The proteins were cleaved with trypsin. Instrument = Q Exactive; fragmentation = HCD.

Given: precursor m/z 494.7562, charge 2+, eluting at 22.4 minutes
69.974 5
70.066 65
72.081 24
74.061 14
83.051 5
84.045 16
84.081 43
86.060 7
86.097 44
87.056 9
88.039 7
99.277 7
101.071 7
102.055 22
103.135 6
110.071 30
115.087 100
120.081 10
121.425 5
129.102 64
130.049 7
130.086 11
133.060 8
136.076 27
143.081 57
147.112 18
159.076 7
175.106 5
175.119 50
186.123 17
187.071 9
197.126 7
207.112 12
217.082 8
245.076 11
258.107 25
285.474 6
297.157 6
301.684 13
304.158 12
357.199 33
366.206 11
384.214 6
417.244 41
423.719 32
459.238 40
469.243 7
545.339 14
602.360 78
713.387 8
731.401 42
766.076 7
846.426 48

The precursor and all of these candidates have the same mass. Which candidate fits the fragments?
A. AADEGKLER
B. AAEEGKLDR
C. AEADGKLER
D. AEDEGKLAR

A
Compare the matched b and y ions: 13 for A, 5 for B, 7 for C and 2 for D.

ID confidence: almost certain
Interpreted peaks: 115.09 (a2+), 602.36 (y5+), 143.08 (b2+), 175.12 (y1+), 846.43 (y7+), 86.10 (imm(L/I)), 84.08 (imm(K-NH3)), 731.40 (y6+), 417.24 (y3+), 459.24 (y8++), 357.20 (y6-H2O++), 423.72 (y7++), 258.11 (b3+), 102.06 (imm(E)), 186.12 (internal GK), 84.05 (imm(E-H2O)), 545.34 (y4+), 301.68 (y5++), 304.16 (y2+), 245.08 (internal DE), 366.21 (y6++), 187.07 (internal AD), 217.08 (internal DE-CO), 713.39 (y6-H2O+), 159.08 (internal AD-CO), 88.04 (imm(D))